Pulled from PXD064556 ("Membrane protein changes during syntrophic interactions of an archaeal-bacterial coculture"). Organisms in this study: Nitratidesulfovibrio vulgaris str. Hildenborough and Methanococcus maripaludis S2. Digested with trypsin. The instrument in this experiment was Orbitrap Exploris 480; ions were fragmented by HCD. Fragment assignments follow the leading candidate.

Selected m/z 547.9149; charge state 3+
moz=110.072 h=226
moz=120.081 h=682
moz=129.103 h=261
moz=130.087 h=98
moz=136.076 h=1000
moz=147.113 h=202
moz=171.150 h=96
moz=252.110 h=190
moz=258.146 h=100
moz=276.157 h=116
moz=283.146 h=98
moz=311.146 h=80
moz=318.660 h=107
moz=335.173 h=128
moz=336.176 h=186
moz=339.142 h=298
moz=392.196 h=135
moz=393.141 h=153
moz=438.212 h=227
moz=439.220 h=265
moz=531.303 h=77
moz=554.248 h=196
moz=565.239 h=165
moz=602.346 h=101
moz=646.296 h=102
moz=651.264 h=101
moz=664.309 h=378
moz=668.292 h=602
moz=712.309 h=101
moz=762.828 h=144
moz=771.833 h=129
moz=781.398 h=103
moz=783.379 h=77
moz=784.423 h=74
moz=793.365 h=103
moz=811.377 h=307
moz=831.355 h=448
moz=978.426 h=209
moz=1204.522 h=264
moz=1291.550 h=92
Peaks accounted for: 147.113 (y1), 276.157 (y2), 439.220 (y3), 554.248 (y4), 668.292 (y5), 831.355 (y6), 978.426 (y7), 1204.522 (y9), 1291.550 (y10), 771.833 (y13^2), 438.212 (b5), 664.309 (b7), 811.377 (b8), 130.087 (y1-NH3), 258.146 (y2-H2O), 651.264 (y5-NH3), 762.828 (y13-H2O^2), 646.296 (b7-H2O), 793.365 (b8-H2O), 129.103 (a2), 783.379 (a8), 252.110 (internal GGH), 339.142 (internal GGHS), 393.141 (internal YND), 110.072 (imm. H), 120.081 (imm. F), 136.076 (imm. Y)
Leading candidate: VGGHSPEFYNDYEK
Conf.: near certain
Competing matches: none in contention
PTMs: none
Elemental formula: C74H100N18O25
Explained intensity: 83%
Bond coverage: 10 of 13
Protein match: Lysine--tRNA ligase (lysS, Q729H5)
Location: 333-346
Protein's organism: Nitratidesulfovibrio vulgaris